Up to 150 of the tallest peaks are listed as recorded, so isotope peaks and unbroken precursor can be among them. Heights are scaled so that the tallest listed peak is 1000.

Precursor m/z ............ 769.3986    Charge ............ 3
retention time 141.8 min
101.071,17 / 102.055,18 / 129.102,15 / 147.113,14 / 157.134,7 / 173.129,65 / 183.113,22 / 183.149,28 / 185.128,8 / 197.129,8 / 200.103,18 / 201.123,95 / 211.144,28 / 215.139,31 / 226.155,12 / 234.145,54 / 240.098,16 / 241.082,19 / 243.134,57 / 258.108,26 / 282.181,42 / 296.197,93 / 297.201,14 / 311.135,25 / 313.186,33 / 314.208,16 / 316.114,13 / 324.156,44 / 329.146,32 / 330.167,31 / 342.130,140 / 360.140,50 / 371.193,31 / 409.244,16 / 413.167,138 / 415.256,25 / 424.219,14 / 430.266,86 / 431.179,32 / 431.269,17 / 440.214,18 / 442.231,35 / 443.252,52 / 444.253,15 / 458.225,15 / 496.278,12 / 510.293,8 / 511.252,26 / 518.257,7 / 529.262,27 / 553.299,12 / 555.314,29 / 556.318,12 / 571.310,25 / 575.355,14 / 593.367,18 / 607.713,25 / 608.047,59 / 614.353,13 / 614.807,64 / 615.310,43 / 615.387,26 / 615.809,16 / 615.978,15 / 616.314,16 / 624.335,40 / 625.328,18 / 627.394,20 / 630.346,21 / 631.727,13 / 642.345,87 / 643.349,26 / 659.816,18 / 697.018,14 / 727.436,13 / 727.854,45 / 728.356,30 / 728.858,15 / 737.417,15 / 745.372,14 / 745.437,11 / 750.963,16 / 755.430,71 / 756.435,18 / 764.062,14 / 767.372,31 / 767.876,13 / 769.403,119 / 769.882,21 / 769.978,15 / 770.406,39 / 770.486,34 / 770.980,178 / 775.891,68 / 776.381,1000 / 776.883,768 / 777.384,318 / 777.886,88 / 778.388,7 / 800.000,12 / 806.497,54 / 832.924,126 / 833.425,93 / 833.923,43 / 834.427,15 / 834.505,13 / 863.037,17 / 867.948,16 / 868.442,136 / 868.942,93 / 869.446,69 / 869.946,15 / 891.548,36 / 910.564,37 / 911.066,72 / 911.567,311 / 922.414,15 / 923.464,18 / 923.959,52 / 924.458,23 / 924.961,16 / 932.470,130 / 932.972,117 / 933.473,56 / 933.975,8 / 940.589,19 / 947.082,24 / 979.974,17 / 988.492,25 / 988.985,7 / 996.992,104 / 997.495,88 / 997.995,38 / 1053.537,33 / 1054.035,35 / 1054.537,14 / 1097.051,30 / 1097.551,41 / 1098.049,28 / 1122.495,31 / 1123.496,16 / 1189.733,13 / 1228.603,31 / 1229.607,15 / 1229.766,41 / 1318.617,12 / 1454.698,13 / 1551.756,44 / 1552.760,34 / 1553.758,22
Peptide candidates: {"LSLEQALPPEPKEEN(+0.98)AEPVSK": "99%"}
Elemental formula: C101H164N24O37
Calculated monoisotopic mass: 2305.1689 Da
Error: +2.2 ppm
Matched intensity: 74%
Source protein: FAS-associated factor 1 (FAF1, Q9UNN5)
Observed mass: 2305.174 Da
Fragment assignments: 147.113 [y1] | 234.145 [y2] | 430.266 [y4] | 630.346 [y6] | 745.372 [y7] | 1228.603 [y11] | 614.807 [y11++] | 1454.698 [y13] | 727.854 [y13++] | 1551.756 [y14] | 776.381 [y14++] | 832.924 [y15++] | 868.442 [y16++] | 932.470 [y17++] | 996.992 [y18++] | 1053.537 [y19++] | 1097.051 [y20++] | 201.123 [b2] | 314.208 [b3] | 443.252 [b4] | 571.310 [b5] | 642.345 [b6] | 755.430 [b7] | 129.102 [y1-H2O] | 767.372 [y14-H2O++] | 923.464 [y17-H2O++] | 923.959 [y17-NH3++] | 183.113 [b2-H2O] | 296.197 [b3-H2O] | 553.299 [b5-H2O] | 624.335 [b6-H2O] | 737.417 [b7-H2O] | 173.129 [a2] | 415.256 [a4] | 614.353 [a6] | 727.436 [a7] | 157.134 [int AL-CO] | 183.149 [int LP-CO] | 185.128 [int AL] | 197.129 [int PV] | 200.103 [int QA] | 211.144 [int LP] | 215.139 [int LE-CO] | 226.155 [int PK] | 240.098 [int EQ-H2O] | 243.134 [int LE] | 258.108 [int EQ] | 282.181 [int ALP] | 311.135 [int EQA-H2O] | 313.186 [int QAL] | 316.114 [int EN(+0.98)A] | 324.156 [int PPE] | 329.146 [int EQA] | 330.167 [int SLE] | 371.193 [int LEQ] | 413.167 [int N(+0.98)AEP] | 442.231 [int LEQA] | 458.225 [int SLEQ] | 101.071 [immonium Q] | 102.055 [immonium E] | 297.201 [b3-H2O isotope] | 431.269 [y4 isotope] | 444.253 [b4 isotope] | 615.310 [y11++ isotope] | 615.809 [y11++ 2nd isotope] | 616.314 [y11++ 3rd isotope] | 643.349 [b6 isotope] | 728.356 [y13++ isotope] | 728.858 [y13++ 2nd isotope] | 756.435 [b7 isotope] | 767.876 [y14-H2O++ isotope] | 776.883 [y14++ isotope] | 777.384 [y14++ 2nd isotope] | 777.886 [y14++ 3rd isotope] | 833.425 [y15++ isotope] | 833.923 [y15++ 2nd isotope] | 834.427 [y15++ 3rd isotope] | 868.942 [y16++ isotope] | 869.446 [y16++ 2nd isotope] | 869.946 [y16++ 3rd isotope] | 924.458 [y17-NH3++ isotope] | 924.961 [y17-NH3++ 2nd isotope] | 932.972 [y17++ isotope] | 933.473 [y17++ 2nd isotope] | 933.975 [y17++ 3rd isotope] | 997.495 [y18++ isotope] | 997.995 [y18++ 2nd isotope] | 1054.035 [y19++ isotope] | 1054.537 [y19++ 2nd isotope] | 1097.551 [y20++ isotope] | 1098.049 [y20++ 2nd isotope] | 1229.607 [y11 isotope] | 1552.760 [y14 isotope] | 1553.758 [y14 2nd isotope]

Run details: The sample was taken from Homo sapiens. Proteins were subjected to digestion with trypsin. Fragmentation by HCD.